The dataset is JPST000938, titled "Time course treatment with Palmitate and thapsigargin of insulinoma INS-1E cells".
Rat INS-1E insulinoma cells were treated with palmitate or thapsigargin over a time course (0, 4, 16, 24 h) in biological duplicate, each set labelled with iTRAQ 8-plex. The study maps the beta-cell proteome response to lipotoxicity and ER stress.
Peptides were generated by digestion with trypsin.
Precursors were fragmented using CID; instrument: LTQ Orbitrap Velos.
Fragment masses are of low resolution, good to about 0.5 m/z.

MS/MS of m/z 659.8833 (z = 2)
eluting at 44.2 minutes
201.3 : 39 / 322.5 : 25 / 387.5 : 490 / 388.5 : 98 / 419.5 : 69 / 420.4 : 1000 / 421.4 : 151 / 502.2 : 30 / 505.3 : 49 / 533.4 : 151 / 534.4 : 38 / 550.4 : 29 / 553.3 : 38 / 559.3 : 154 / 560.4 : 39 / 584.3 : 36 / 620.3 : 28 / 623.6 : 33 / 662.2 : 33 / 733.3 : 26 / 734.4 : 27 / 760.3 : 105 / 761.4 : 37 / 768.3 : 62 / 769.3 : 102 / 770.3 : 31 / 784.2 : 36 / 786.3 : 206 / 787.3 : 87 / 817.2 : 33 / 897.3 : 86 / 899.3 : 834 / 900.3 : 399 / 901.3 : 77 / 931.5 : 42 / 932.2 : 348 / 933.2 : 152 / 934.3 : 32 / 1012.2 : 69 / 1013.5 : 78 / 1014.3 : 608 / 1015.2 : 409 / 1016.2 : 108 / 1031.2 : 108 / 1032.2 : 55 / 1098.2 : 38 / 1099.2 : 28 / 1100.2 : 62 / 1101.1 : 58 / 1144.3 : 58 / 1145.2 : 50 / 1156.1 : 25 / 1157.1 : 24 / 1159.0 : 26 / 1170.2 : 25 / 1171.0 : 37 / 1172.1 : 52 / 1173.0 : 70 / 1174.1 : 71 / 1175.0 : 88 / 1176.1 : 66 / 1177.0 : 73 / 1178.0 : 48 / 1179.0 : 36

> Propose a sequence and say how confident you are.
(itraq8)-DIQVGDVIR [0.99]

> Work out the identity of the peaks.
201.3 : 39 ? / 322.5 : 25 ? / 387.5 : 490 y3+ / 388.5 : 98 y3+ isotope / 419.5 : 69 ? / 420.4 : 1000 b1+ / 421.4 : 151 b1+ isotope / 502.2 : 30 y4+ / 505.3 : 49 a2+ / 533.4 : 151 b2+ / 534.4 : 38 b2+ isotope / 550.4 : 29 ? / 553.3 : 38 ? / 559.3 : 154 y5+ / 560.4 : 39 y5+ isotope / 584.3 : 36 ? / 620.3 : 28 ? / 623.6 : 33 ? / 662.2 : 33 ? / 733.3 : 26 ? / 734.4 : 27 ? / 760.3 : 105 b4+ / 761.4 : 37 b4+ isotope / 768.3 : 62 y7-H2O+ / 769.3 : 102 y7-NH3+ / 770.3 : 31 y7-NH3+ isotope / 784.2 : 36 ? / 786.3 : 206 y7+ / 787.3 : 87 y7+ isotope / 817.2 : 33 ? / 897.3 : 86 ? / 899.3 : 834 y8+ / 900.3 : 399 y8+ isotope / 901.3 : 77 ? / 931.5 : 42 ? / 932.2 : 348 b6+ / 933.2 : 152 b6+ isotope / 934.3 : 32 ? / 1012.2 : 69 ? / 1013.5 : 78 b7-H2O+ / 1014.3 : 608 ? / 1015.2 : 409 ? / 1016.2 : 108 ? / 1031.2 : 108 b7+ / 1032.2 : 55 b7+ isotope / 1098.2 : 38 ? / 1099.2 : 28 ? / 1100.2 : 62 ? / 1101.1 : 58 ? / 1144.3 : 58 ? / 1145.2 : 50 ? / 1156.1 : 25 ? / 1157.1 : 24 ? / 1159.0 : 26 ? / 1170.2 : 25 ? / 1171.0 : 37 ? / 1172.1 : 52 ? / 1173.0 : 70 ? / 1174.1 : 71 ? / 1175.0 : 88 ? / 1176.1 : 66 ? / 1177.0 : 73 ? / 1178.0 : 48 ? / 1179.0 : 36 ?

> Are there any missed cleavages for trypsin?
It has none.